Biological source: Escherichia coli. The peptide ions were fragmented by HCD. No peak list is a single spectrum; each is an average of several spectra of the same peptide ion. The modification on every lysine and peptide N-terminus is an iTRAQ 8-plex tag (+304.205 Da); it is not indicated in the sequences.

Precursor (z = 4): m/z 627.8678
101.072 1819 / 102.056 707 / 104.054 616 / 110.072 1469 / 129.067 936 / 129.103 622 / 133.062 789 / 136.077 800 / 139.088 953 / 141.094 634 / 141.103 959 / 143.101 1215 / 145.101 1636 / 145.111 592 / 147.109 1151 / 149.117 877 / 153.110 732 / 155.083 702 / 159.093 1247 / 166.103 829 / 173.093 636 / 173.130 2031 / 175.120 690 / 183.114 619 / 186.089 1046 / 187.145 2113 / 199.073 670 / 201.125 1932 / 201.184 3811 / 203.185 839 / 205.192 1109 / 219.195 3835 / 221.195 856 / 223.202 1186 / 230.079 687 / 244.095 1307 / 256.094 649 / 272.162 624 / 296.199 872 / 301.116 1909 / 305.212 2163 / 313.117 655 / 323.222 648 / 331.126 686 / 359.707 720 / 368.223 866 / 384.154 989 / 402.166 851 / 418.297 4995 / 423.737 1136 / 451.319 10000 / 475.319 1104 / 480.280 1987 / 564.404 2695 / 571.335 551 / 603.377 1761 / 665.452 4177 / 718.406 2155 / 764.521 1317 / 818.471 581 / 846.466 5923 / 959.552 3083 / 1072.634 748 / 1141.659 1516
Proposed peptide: LGQDQLLSLAGGDTAVTIK [firm, 99%]
Chemical formula: C96[13C]14H190N28[15N]2O35 | Monoisotopic mass: 2507.4420 Da | Cleavages seen: 11 of 18 | Source protein: Glycine betaine-binding protein YehZ (yehZ, P33362) | Species: Escherichia coli
Peak labels:
101.072 1819 (immonium Q) / 102.056 707 (unknown) / 104.054 616 (unknown) / 110.072 1469 (unknown) / 129.067 936 (int. AG) / 129.103 622 (unknown) / 133.062 789 (unknown) / 136.077 800 (unknown) / 139.088 953 (unknown) / 141.094 634 (unknown) / 141.103 959 (unknown) / 143.101 1215 (unknown) / 145.101 1636 (int. TA-CO) / 145.111 592 (unknown) / 147.109 1151 (unknown) / 149.117 877 (unknown) / 153.110 732 (unknown) / 155.083 702 (int. TA-H2O) / 159.093 1247 (unknown) / 166.103 829 (unknown) / 173.093 636 (int. TA) / 173.130 2031 (int. LS-CO) / 175.120 690 (unknown) / 183.114 619 (int. LS-H2O) / 186.089 1046 (int. GQ) / 187.145 2113 (unknown) / 199.073 670 (unknown) / 201.125 1932 (int. LS) / 201.184 3811 (unknown) / 203.185 839 (unknown) / 205.192 1109 (unknown) / 219.195 3835 (unknown) / 221.195 856 (unknown) / 223.202 1186 (unknown) / 230.079 687 (int. GGD) / 244.095 1307 (int. QD) / 256.094 649 (unknown) / 272.162 624 (int. SLA) / 296.199 872 (unknown) / 301.116 1909 (int. GQD) / 305.212 2163 (tag ion) / 313.117 655 (unknown) / 323.222 648 (unknown) / 331.126 686 (int. GGDT) / 359.707 720 (unknown) / 368.223 866 (unknown) / 384.154 989 (unknown) / 402.166 851 (unknown) / 418.297 4995 (b1) / 423.737 1136 (unknown) / 451.319 10000 (y1) / 475.319 1104 (b2) / 480.280 1987 (unknown) / 564.404 2695 (y2) / 571.335 551 (unknown) / 603.377 1761 (b3) / 665.452 4177 (y3) / 718.406 2155 (b4) / 764.521 1317 (y4) / 818.471 581 (a5) / 846.466 5923 (b5) / 959.552 3083 (b6) / 1072.634 748 (b7) / 1141.659 1516 (b8-H2O)